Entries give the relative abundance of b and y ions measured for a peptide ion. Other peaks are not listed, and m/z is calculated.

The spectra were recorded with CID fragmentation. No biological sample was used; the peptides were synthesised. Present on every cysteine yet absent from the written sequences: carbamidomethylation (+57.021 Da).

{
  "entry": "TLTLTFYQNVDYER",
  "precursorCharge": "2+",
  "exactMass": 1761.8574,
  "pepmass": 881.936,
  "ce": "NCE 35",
  "m_z": [304.162,316.187,429.271,462.215,467.225,530.318,543.746,582.252,617.280,667.804,677.387,681.320,724.346,774.870,795.363,831.412,840.450,923.422,968.509,1082.552,1086.485,1181.620,1233.553,1296.647,1334.601,1447.685,1459.710,1548.733,1588.753],
  "rel_int": [6,5,3,1,22,7,1,58,2,6,11,17,11,36,61,1,8,47,12,6,100,25,67,14,51,10,6,5,5],
  "ann": ["y2","b3","b4","y7++","y3","b5","y8++","y4","y9++","y10++","b6","y5","y11++","y12++","y6","y13++","b7","y7","b8","b9","y8","b10","y9","b11","y10","y11","b12","y12","b13"]
}

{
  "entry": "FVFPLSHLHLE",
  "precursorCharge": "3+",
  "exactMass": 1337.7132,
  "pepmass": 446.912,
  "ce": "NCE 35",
  "m_z": [148.060,247.144,261.145,324.677,368.193,394.213,398.203,414.724,424.735,471.266,473.261,491.265,511.287,539.795,546.795,596.330,596.337,604.349,648.346,691.381,735.378,848.462,941.524,945.515],
  "rel_int": [1,10,1,1,1,1,1,1,1,1,11,1,1,1,100,6,6,1,1,1,1,1,1,1],
  "ann": ["y1","b2","y2","y5++","y6++","b3","y3","b7++","y7++","b8++","y8++","b4","y4","b9++","y9++","y10++","b10++","b5","y5","b6","y6","y7","b8","y8"]
}

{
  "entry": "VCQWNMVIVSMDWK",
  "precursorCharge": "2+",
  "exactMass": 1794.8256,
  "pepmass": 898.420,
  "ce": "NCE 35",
  "m_z": [260.106,333.192,388.165,448.219,489.260,574.244,579.260,666.292,688.287,704.841,765.360,768.871,819.328,848.886,878.444,918.396,977.512,1031.480,1108.553,1130.549,1217.581,1222.596,1348.621,1408.675,1463.648,1536.734,1649.727,1696.764],
  "rel_int": [2,6,3,8,5,7,27,89,17,4,85,29,39,41,100,21,36,34,24,50,14,32,4,16,9,22,9,1],
  "ann": ["b2","y2","b3","y3","y8++","b4","y4","y5","b5","y11++","y6","y12++","b6","y13++","y7","b7","y8","b8","y9","b9","b10","y10","b11","y11","b12","y12","b13","y13"]
}

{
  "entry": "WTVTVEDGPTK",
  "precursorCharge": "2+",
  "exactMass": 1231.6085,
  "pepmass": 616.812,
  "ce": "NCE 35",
  "m_z": [248.160,259.134,288.134,345.213,373.190,387.203,402.235,423.714,473.248,488.250,517.262,587.319,646.304,716.361,745.373,831.388,846.420,888.410,945.489,1046.536,1086.510],
  "rel_int": [1,1,25,5,1,4,19,2,5,8,17,8,58,2,29,10,80,2,100,11,5],
  "ann": ["y2","y5++","b2","y3","y7++","b3","y4","y8++","y9++","b4","y5","b5","y6","b6","y7","b7","y8","b8","y9","y10","b10"]
}

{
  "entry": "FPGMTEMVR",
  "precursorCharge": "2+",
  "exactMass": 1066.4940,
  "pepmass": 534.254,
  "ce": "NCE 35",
  "m_z": [175.119,245.128,267.639,274.187,302.150,318.163,405.228,412.194,433.190,460.720,635.318,663.281,766.359,794.321,823.380,893.390,920.433],
  "rel_int": [9,11,1,5,6,2,22,3,12,100,40,6,8,6,60,5,9],
  "ann": ["y1","b2","y4++","y2","b3","y5++","y3","y7++","b4","y8++","y5","b6","y6","b7","y7","b8","y8"]
}

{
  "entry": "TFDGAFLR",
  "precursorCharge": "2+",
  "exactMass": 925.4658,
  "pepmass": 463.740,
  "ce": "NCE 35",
  "m_z": [175.119,249.123,288.203,339.682,364.150,413.216,421.172,435.271,492.209,506.309,563.330,639.277,678.357,752.361,825.425],
  "rel_int": [2,29,2,1,11,2,1,12,2,2,15,1,100,2,1],
  "ann": ["y1","b2","y2","y6++","b3","y7++","b4","y3","b5","y4","y5","b6","y6","b7","y7"]
}

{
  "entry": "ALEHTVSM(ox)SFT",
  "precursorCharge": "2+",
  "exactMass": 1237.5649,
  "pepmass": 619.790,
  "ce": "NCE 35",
  "m_z": [185.128,267.134,314.171,326.177,354.166,369.693,443.210,451.230,486.726,501.201,560.261,584.271,588.233,651.346,687.302,738.378,788.349,885.413,925.408,972.445,1054.451,1119.514,1167.535],
  "rel_int": [1,4,1,1,3,1,2,3,16,4,100,1,22,21,1,6,1,25,1,26,2,9,1],
  "ann": ["b2","y2","b3","b6++","y3","b7++","b8++","b4","b9++","y4","b10++","y10++","y5","b6","y6","b7","y7","b8","y8","b9","y9","b10","y10"]
}

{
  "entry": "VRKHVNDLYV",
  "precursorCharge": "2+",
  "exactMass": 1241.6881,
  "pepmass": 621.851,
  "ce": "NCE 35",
  "m_z": [256.177,281.150,367.725,384.272,394.234,425.238,430.219,481.780,494.267,509.261,521.331,563.312,572.317,722.372,734.442,849.469,859.431,962.553,987.526,1125.616],
  "rel_int": [2,6,2,13,2,7,3,28,3,1,5,100,8,1,3,13,11,13,1,1],
  "ann": ["b2","y2","b6++","b3","y3","b7++","y7++","b8++","y8++","y4","b4","b9++","y9++","y6","b6","b7","y7","b8","y8","b9"]
}

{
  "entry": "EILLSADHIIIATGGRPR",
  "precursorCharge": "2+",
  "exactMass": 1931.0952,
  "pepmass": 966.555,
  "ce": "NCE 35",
  "m_z": [272.172,356.218,428.273,469.302,485.294,527.330,542.316,553.316,556.334,595.859,627.371,643.363,645.377,653.373,714.401,724.411,732.408,742.398,788.950,827.485,845.492,879.457,879.499,902.034,940.569,992.541,1053.653,1105.625,1190.712,1218.709,1289.746,1305.739,1376.776,1390.794,1447.816,1463.808,1504.837,1576.892,1660.938,1689.976,1757.991],
  "rel_int": [1,2,1,1,1,1,2,1,1,100,2,5,1,5,7,2,4,4,3,7,63,7,7,7,12,6,4,3,10,4,2,3,1,2,2,1,1,1,2,1,2],
  "ann": ["y2","b3","y3","b4","y4","y10++","y5","b10++","b5","y11++","b6","y6","b12++","y12++","y7","b14++","y14++","b7","y15++","y8","y16++","b8","b17++","y17++","y9","b9","y10","b10","y11","b11","b12","y12","y13","b13","b14","y14","b15","y15","b16","y16","b17"]
}

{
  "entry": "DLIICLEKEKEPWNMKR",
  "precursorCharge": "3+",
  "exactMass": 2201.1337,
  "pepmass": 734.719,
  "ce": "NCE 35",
  "m_z": [229.118,303.214,342.202,416.218,434.254,455.286,480.740,493.273,548.297,609.308,615.317,621.842,673.356,686.363,728.401,734.889,794.419,827.929,831.429,857.444,874.435,884.951,930.977,960.472,987.519,1014.518,1088.567,1114.581,1217.609,1242.676,1345.704,1371.719,1474.747,1587.831],
  "rel_int": [7,3,10,32,3,4,2,2,9,7,7,7,17,32,4,1,15,5,55,9,71,6,100,14,47,21,4,6,2,5,1,6,1,1],
  "ann": ["b2","y2","b3","y6++","y3","b4","y7++","b8++","y4","y9++","b5","b10++","y10++","b11++","b6","b12++","y12++","b13++","y6","b7","y13++","b14++","y14++","y7","y15++","b16++","y8","b9","y9","b10","y10","b11","y11","y12"]
}